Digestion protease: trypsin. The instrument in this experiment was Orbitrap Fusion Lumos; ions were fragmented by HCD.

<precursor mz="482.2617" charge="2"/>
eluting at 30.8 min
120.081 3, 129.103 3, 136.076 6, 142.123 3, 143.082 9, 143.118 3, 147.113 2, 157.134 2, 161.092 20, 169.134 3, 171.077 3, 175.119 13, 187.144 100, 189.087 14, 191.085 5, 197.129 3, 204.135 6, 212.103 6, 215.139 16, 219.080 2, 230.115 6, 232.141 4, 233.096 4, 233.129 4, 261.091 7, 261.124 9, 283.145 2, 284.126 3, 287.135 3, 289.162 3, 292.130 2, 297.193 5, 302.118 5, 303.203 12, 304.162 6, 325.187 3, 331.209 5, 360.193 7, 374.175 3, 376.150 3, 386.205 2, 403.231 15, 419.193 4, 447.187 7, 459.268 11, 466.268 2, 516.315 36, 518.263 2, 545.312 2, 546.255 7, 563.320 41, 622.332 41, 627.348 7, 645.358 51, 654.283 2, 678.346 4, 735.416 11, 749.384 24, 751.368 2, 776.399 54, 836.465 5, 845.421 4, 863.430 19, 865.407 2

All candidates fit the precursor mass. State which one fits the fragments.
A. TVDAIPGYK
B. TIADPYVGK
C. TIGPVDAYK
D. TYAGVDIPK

Candidate B, TIADPYVGK.

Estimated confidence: 0.99
What each peak is:
| m/z | ion |
|---|---|
| 147.113 | y1 +K |
| 204.135 | y2 +G |
| 303.203 | y3 +V |
| 466.268 | y4 +Y |
| 563.320 | y5 +P |
| 678.346 | y6 +D |
| 749.384 | y7 +A |
| 215.139 | b2 +TI |
| 129.103 | y1-18 |
| 197.129 | b2-18 |
| 187.144 | a2 |
| 284.126 | int. ADP |
| 360.193 | int. PYV |
| 376.150 | int. DPY |
| 447.187 | int. ADPY |
| 136.076 | Y immonium |
Likely co-fragmented peptide: TSMELVER/2 at m/z 482.74, with y1 175.119, b2 189.087, y2 304.162, y3 403.231, y4 516.315, y5 645.358, y6 776.399, y7 863.430